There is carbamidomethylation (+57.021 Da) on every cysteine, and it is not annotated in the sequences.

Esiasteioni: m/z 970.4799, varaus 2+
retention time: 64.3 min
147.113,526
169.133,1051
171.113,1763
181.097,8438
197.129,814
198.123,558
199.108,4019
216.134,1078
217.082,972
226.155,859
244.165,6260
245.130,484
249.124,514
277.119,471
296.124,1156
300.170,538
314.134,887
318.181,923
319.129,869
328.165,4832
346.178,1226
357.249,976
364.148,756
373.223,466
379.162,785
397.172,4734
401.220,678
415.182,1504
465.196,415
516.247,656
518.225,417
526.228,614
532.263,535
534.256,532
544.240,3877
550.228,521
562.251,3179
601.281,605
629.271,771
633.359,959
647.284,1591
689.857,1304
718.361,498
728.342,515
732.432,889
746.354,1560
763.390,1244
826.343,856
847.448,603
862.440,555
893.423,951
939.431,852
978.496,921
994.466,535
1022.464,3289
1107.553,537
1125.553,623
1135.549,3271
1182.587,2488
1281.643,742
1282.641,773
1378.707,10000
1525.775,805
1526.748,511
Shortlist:
1. TDPTFPVGFMDVFEIPK (confidence 99%)
Modifications: none; Theoretical neutral mass: 1938.9437 Da; Precursor error: +0.8 ppm; Explained intensity: 75%; Bonds covered: 13 of 16; Precursor neutral mass: 1938.945 Da
Peak identities: 1378.707 [y12]; 181.097 [int PT-H2O]; 244.165 [y2]; 328.165 [int PTF-H2O]; 397.172 [b4-H2O]; 199.108 [int PT]; 544.240 [b5-H2O]; 562.251 [b5]; 1182.587 [y10]; 171.113 [int PT-CO]; 647.284 [int PVGFMD]; 415.182 [b4]; 689.857 [y12++]; 763.390 [y13++]; 346.178 [int PTF]; 296.124 [b3-H2O]; 169.133 [int PV-CO]; 357.249 [y3]; 217.082 [b2]; 633.359 [y5]; 978.496 [y8]; 732.432 [y6]; 314.134 [b3]; 226.155 [y2-H2O]; 197.129 [int PV]; 1525.775 [y13]; 1282.641 [y11 isotope]; 1281.643 [y11]; 401.220 [int FPVG]; 847.448 [y7]; 862.440 [y15++]; 1107.553 [y9-H2O]; 534.256 [a5]; 147.113 [y1]; 249.124 [int TF]; 245.130 [int FP]; 277.119 [int FE]

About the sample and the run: Organism of origin: Giardia duodenalis assemblage B. Conditions of this sample: strain: WBC6; material: trophozoites; genotype: wild type (untransfected); medium: modified TYI-S-33. The peptides come from proteins digested with trypsin. MS/MS on Q Exactive HF, fragmentation by HCD.